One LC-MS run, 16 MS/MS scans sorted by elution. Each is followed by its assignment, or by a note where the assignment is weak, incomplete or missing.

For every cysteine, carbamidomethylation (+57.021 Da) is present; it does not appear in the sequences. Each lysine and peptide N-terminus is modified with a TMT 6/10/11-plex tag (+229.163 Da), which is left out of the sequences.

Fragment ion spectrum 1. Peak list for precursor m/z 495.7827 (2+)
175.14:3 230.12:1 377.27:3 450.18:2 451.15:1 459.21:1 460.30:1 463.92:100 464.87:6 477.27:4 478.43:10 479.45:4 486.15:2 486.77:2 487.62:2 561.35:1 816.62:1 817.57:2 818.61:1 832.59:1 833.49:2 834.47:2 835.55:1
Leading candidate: M(ox)TLAPGR (confidence 0.65) or M(ox)ALPSAR (confidence 0.05)
Precursor neutral mass: 989.551 Da
Fragment assignments (best match):
* 175.14 = y1
* 377.27 = b1
* 478.43 = b2
* 479.45 = b2 isotope

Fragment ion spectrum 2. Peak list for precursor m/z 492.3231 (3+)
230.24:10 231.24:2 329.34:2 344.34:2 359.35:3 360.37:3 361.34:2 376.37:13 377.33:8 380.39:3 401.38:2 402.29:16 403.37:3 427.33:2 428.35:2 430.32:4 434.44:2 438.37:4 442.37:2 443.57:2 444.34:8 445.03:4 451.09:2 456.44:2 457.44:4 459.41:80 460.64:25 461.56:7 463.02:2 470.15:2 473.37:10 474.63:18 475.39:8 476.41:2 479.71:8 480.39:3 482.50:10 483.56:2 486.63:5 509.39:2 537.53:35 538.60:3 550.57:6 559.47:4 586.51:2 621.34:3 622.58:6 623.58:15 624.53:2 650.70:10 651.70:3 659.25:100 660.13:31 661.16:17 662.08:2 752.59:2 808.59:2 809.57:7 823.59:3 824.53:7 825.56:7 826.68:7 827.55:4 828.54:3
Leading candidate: GDKQVIK (confidence 0.90)
Precursor mass error: -0.9 ppm
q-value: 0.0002
Species: Synechococcus elongatus
Precursor neutral mass: 1473.947 Da
Fragment assignments:
* 376.37 = y1
* 402.29 = b2
* 403.37 = b2 isotope
* 444.34 = b4++
* 537.53 = y5++
* 550.57 = b6++

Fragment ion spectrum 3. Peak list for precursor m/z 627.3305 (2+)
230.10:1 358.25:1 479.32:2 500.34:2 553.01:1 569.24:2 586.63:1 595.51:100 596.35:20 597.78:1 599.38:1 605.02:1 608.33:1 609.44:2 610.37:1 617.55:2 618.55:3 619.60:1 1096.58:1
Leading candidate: LCNM(ox)ITTR (confidence 0.60)
Precursor neutral mass: 1252.646 Da
Fragment assignments:
* 618.55 = parent-H2O++

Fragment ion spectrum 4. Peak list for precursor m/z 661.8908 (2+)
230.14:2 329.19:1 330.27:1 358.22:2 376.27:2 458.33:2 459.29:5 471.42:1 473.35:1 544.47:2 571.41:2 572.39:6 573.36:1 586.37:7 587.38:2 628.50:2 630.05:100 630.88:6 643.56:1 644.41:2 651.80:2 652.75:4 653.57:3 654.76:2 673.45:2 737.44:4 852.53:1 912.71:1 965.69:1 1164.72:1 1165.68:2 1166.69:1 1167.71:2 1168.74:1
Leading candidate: QIDLTM(ox)K (confidence 0.90)
Precursor mass error: -0.8 ppm
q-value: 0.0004
Species: Synechococcus elongatus
Precursor neutral mass: 1321.767 Da
Fragment assignments:
* 376.27 = y1
* 586.37 = b3
* 587.38 = b3 isotope
* 652.75 = parent-H2O++
* 737.44 = y4

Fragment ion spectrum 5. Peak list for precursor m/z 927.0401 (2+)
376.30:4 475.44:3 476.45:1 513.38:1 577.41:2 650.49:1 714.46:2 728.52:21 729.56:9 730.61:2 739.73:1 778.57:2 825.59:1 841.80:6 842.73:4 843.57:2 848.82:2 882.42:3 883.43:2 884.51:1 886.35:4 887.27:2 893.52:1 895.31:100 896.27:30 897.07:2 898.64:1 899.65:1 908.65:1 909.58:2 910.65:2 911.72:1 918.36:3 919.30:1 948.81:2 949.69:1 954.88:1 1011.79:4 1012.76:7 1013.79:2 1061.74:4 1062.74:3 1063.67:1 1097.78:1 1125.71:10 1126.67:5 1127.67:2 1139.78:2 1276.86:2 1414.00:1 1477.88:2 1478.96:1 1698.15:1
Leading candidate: EM(ox)AHQGLLPGVVK (confidence 0.99)
Precursor mass error: +0.5 ppm
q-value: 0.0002
Species: Synechococcus sp.
Precursor neutral mass: 1852.066 Da
Fragment assignments:
* 376.30 = y1
* 475.44 = y2
* 476.45 = y2 isotope
* 728.52 = y5
* 729.56 = y5 isotope
* 841.80 = y6
* 842.73 = y6 isotope
* 882.42 = b6-NH3
* 918.36 = parent-H2O++
* 1011.79 = y8
* 1012.76 = b7
* 1013.79 = b7 isotope
* 1125.71 = b8
* 1126.67 = b8 isotope
* 1139.78 = y9

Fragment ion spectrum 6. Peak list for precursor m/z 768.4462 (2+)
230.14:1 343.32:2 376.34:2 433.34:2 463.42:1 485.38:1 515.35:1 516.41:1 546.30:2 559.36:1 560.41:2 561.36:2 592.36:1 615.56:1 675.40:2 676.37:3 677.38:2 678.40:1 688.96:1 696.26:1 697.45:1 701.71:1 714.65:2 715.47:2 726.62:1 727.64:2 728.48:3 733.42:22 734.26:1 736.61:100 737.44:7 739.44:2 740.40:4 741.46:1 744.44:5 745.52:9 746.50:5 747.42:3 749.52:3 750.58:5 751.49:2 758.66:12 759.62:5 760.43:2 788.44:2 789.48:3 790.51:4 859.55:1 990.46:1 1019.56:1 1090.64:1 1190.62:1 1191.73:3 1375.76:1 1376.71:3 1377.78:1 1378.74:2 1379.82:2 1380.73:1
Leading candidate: TAQM(ox)LAELGK (confidence 0.90)
Precursor mass error: -1.0 ppm
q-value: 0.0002
Precursor neutral mass: 1534.878 Da
Fragment assignments:
* 546.30 = y3
* 728.48 = y5-H2O
* 790.51 = b5

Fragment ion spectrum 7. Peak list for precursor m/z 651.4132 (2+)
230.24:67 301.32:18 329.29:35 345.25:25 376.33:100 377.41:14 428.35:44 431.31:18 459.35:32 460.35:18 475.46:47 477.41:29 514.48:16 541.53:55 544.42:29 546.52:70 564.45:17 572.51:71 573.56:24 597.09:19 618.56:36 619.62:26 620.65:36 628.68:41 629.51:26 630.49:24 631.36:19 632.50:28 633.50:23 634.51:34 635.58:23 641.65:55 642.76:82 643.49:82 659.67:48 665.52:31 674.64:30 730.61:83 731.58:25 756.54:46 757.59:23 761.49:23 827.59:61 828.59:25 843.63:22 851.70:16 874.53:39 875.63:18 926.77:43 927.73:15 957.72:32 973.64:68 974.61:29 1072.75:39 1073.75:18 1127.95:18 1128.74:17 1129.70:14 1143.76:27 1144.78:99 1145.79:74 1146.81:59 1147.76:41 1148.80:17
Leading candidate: DNIALAVK (confidence 0.99)
Precursor mass error: -0.1 ppm
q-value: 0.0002
Species: Synechococcus elongatus
Precursor neutral mass: 1300.812 Da
Fragment assignments:
* 345.25 = b1
* 376.33 = y1
* 377.41 = y1 isotope
* 431.31 = a2
* 459.35 = b2
* 475.46 = y2
* 544.42 = a3
* 546.52 = y3
* 572.51 = b3
* 573.56 = b3 isotope
* 642.76 = parent-H2O++
* 643.49 = b4
* 659.67 = y4
* 730.61 = y5
* 731.58 = y5 isotope
* 756.54 = b5
* 757.59 = b5 isotope
* 827.59 = b6
* 828.59 = b6 isotope
* 843.63 = y6
* 926.77 = b7
* 927.73 = b7 isotope
* 957.72 = y7

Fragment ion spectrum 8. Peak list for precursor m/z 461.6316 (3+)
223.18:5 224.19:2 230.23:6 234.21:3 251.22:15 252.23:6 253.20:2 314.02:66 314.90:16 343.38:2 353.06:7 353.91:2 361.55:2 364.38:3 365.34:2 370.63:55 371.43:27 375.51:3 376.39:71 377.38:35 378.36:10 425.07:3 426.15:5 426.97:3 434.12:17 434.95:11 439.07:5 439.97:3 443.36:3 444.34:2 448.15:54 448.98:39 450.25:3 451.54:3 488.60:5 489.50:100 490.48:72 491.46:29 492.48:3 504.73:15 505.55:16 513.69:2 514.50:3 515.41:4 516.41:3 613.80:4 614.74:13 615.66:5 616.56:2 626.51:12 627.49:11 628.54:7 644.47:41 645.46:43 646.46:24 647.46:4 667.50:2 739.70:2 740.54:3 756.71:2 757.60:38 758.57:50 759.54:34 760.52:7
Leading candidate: IATELHLK (confidence 0.98)
Precursor mass error: +2.2 ppm
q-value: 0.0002
Species: Synechococcus elongatus
Precursor neutral mass: 1381.873 Da
Fragment assignments:
* 314.02 = b4-H2O++ or y3++
* 343.38 = b1
* 370.63 = y4++
* 376.39 = y1
* 448.15 = b6++
* 489.50 = y2
* 504.73 = b7++
* 515.41 = b3
* 626.51 = y3
* 644.47 = b4
* 757.60 = b5

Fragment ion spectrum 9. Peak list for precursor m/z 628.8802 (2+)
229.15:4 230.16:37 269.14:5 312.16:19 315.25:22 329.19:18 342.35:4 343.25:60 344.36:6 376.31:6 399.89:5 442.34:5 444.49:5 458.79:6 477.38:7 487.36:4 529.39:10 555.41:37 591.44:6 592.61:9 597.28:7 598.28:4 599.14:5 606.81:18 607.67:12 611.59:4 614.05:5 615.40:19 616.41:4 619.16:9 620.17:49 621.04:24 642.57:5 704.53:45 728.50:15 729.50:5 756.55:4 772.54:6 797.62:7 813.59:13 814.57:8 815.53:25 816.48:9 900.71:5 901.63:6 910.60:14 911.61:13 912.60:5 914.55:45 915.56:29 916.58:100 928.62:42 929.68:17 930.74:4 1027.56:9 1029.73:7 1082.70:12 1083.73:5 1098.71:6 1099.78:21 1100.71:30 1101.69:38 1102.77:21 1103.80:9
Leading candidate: LTGNISLPGR (confidence 0.99)
Precursor mass error: +0.6 ppm
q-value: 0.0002
Precursor neutral mass: 1255.746 Da
Fragment assignments:
* 312.16 = y3-NH3
* 315.25 = a1
* 329.19 = y3
* 343.25 = b1
* 442.34 = y4
* 444.49 = b2
* 529.39 = y5
* 615.40 = b4
* 616.41 = b4 isotope
* 620.17 = parent-H2O++
* 642.57 = y6
* 728.50 = b5
* 729.50 = b5 isotope
* 756.55 = y7
* 797.62 = b6-H2O
* 813.59 = y8
* 814.57 = y8 isotope
* 815.53 = b6
* 816.48 = b6 isotope
* 900.71 = a7
* 910.60 = b7-H2O
* 914.55 = y9
* 915.56 = y9 isotope
* 928.62 = b7
* 929.68 = b7 isotope
* 1082.70 = b9
* 1083.73 = b9 isotope

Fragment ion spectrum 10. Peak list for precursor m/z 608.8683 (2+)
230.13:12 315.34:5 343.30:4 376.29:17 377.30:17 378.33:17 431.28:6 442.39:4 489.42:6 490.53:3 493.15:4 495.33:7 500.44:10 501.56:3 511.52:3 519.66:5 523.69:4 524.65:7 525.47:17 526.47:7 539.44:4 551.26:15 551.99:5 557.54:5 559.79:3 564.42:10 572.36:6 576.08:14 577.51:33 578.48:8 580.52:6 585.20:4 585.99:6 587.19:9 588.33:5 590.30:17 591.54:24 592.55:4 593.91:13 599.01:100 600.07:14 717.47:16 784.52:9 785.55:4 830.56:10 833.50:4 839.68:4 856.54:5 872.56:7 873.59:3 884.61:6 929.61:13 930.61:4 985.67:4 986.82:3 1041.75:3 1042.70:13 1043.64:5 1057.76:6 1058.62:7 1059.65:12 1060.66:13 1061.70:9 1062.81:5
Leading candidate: MQVEIVLR (confidence 0.90)
Precursor mass error: +0.7 ppm
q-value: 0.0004
Precursor neutral mass: 1215.722 Da
Fragment assignments:
* 315.34 = y5++
* 489.42 = b2
* 500.44 = y4
* 501.56 = y4 isotope
* 717.47 = b4
* 830.56 = b5
* 856.54 = y7
* 929.61 = b6
* 930.61 = b6 isotope
* 1042.70 = b7
* 1043.64 = b7 isotope

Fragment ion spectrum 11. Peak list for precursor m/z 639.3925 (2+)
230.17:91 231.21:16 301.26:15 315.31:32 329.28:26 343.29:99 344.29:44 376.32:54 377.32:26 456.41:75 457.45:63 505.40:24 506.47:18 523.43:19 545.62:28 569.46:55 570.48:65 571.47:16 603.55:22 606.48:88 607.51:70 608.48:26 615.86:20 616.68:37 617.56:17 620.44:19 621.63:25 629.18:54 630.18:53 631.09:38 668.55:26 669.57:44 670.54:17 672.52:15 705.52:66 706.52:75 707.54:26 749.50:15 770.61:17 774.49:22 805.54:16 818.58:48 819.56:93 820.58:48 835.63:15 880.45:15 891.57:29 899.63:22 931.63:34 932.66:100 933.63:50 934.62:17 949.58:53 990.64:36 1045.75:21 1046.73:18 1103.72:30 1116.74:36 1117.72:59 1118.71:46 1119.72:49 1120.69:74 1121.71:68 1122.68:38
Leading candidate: VNYVSVVLR (confidence 0.99)
Precursor mass error: -0.1 ppm
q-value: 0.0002
Species: Synechococcus elongatus
Precursor neutral mass: 1276.770 Da
Fragment assignments:
* 301.26 = a1
* 329.28 = b1
* 606.48 = b3
* 672.52 = y6
* 705.52 = b4
* 774.49 = b5-H2O
* 835.63 = y7
* 891.57 = b6
* 949.58 = y8
* 990.64 = b7
* 1103.72 = b8

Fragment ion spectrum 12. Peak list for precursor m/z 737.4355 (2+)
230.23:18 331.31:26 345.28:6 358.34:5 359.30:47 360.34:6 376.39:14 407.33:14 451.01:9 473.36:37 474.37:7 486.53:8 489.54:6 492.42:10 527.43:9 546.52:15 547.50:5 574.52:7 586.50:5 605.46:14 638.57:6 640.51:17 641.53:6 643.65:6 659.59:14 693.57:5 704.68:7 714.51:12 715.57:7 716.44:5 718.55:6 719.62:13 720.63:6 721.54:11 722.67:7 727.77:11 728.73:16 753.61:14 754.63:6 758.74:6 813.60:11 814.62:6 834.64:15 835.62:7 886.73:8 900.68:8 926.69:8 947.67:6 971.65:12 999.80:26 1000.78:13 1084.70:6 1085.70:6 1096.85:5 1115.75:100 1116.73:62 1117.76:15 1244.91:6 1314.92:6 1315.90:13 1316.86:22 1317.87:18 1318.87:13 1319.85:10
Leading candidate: EPAILFALGSAR (confidence 0.99)
Precursor mass error: +0.7 ppm
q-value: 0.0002
Precursor neutral mass: 1472.856 Da
Fragment assignments:
* 331.31 = a1
* 359.30 = b1
* 360.34 = b1 isotope
* 527.43 = b3
* 574.52 = y6
* 640.51 = b4
* 641.53 = b4 isotope
* 721.54 = y7
* 722.67 = y7 isotope
* 728.73 = parent-H2O++
* 753.61 = b5
* 754.63 = b5 isotope
* 834.64 = y8
* 835.62 = y8 isotope
* 900.68 = b6
* 947.67 = y9
* 971.65 = b7
* 1084.70 = b8
* 1115.75 = y11
* 1116.73 = y11 isotope

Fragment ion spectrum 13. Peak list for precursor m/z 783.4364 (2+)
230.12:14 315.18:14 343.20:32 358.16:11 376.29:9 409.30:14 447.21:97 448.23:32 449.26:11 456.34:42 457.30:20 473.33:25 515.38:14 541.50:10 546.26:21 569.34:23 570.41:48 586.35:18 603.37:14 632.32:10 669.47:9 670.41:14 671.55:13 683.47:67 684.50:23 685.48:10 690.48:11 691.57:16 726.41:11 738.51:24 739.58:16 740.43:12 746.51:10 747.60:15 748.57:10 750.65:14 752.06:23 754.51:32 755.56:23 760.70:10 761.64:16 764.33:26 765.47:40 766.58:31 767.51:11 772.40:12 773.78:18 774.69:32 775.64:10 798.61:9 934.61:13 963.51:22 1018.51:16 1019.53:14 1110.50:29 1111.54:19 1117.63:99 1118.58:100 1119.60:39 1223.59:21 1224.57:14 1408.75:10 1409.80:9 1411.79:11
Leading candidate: LIFSMLNNTQR (confidence 0.90)
Precursor mass error: -1.0 ppm
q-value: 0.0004
Precursor neutral mass: 1564.858 Da
Fragment assignments:
* 315.18 = a1
* 343.20 = b1
* 456.34 = b2
* 603.37 = b3
* 632.32 = y5
* 690.48 = b4
* 774.69 = parent-H2O++
* 934.61 = b6
* 963.51 = y8
* 1110.50 = y9
* 1111.54 = y9 isotope
* 1223.59 = y10
* 1224.57 = y10 isotope

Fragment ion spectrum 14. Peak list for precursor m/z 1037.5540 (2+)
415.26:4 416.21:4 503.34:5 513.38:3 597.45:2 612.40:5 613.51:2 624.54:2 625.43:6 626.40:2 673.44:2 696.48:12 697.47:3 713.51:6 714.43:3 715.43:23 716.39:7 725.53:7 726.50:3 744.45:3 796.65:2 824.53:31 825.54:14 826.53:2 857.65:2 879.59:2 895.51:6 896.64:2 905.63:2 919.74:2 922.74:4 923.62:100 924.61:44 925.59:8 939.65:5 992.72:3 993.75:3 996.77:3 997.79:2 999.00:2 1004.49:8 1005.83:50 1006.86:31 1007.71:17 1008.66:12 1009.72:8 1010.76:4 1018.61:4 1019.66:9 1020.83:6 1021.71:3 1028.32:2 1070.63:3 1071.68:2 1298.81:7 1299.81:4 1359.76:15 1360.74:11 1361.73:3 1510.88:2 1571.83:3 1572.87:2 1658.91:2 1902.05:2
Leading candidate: SLWGALM(ox)GPYEFTK (confidence 0.90)
Precursor mass error: -3.7 ppm
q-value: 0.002
Species: Synechococcus elongatus
Precursor neutral mass: 2073.093 Da
Fragment assignments:
* 624.54 = y3
* 673.44 = b4
* 744.45 = b5
* 857.65 = b6
* 1004.49 = b7
* 1070.63 = y7
* 1071.68 = y7 isotope

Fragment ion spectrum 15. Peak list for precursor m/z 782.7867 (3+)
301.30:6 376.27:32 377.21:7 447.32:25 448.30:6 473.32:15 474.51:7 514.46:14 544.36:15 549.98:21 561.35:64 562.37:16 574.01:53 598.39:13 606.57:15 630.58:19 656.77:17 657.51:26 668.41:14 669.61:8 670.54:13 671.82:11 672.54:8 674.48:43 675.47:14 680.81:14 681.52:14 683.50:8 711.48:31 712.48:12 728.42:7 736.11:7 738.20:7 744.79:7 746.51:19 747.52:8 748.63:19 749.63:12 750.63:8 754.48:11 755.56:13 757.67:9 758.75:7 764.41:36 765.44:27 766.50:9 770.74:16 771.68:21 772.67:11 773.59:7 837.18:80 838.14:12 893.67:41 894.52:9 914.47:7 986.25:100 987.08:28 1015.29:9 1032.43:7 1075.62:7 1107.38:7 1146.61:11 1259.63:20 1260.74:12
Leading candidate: LLM(ox)SQEQAITQAILNAK (confidence 0.99)
Precursor mass error: -0.5 ppm
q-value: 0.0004
Species: Synechococcus elongatus
Precursor neutral mass: 2345.338 Da
Fragment assignments:
* 376.27 = y1
* 377.21 = y1 isotope
* 447.32 = y2
* 448.30 = y2 isotope
* 544.36 = y8++ or y3-NH3
* 561.35 = y3
* 562.37 = y3 isotope
* 574.01 = b8++
* 630.58 = b9++
* 671.82 = b10-H2O++
* 674.48 = y4
* 675.47 = y4 isotope
* 680.81 = b10++
* 736.11 = b11-H2O++
* 744.79 = b11++
* 837.18 = b13++
* 893.67 = b14++
* 986.25 = b16++
* 1075.62 = b7
* 1146.61 = b8
* 1259.63 = b9
* 1260.74 = b9 isotope

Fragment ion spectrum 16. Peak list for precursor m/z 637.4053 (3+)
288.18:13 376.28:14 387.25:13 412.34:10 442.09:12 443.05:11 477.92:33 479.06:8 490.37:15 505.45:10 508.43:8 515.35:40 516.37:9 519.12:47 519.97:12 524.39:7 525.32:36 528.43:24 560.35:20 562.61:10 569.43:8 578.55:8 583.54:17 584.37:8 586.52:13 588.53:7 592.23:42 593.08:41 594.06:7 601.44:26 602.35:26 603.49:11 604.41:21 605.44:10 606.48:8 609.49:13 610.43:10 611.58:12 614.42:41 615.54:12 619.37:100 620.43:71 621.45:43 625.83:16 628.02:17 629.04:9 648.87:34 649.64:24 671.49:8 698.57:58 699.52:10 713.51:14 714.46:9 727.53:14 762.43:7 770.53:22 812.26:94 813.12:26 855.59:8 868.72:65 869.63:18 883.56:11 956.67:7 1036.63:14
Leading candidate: SQLLVLATQLVQVLR (confidence 0.99)
Precursor mass error: +0.7 ppm
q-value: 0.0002
Precursor neutral mass: 1909.194 Da
Fragment assignments:
* 288.18 = y2
* 387.25 = y3
* 477.92 = b7++
* 515.35 = y4
* 516.37 = y4 isotope
* 528.43 = b8++
* 583.54 = b9-H2O++
* 592.23 = b9++
* 614.42 = y5
* 615.54 = y5 isotope
* 648.87 = b10++
* 671.49 = b4
* 698.57 = b11++
* 727.53 = y6
* 762.43 = b12++
* 770.53 = b5
* 812.26 = b13++
* 855.59 = y7
* 868.72 = b14++
* 883.56 = b6
* 956.67 = y8

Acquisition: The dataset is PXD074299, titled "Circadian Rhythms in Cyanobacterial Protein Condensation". The sample is from Synechococcus elongatus PCC 7942 = FACHB-805. Sample conditions: strain: PCC 7942; time: dusk; extract: insoluble pellet fraction. Enzyme: trypsin. Tandem mass spectra were obtained on Orbitrap Fusion Lumos by means of CID fragmentation. Fragment m/z values are accurate only to about 0.5.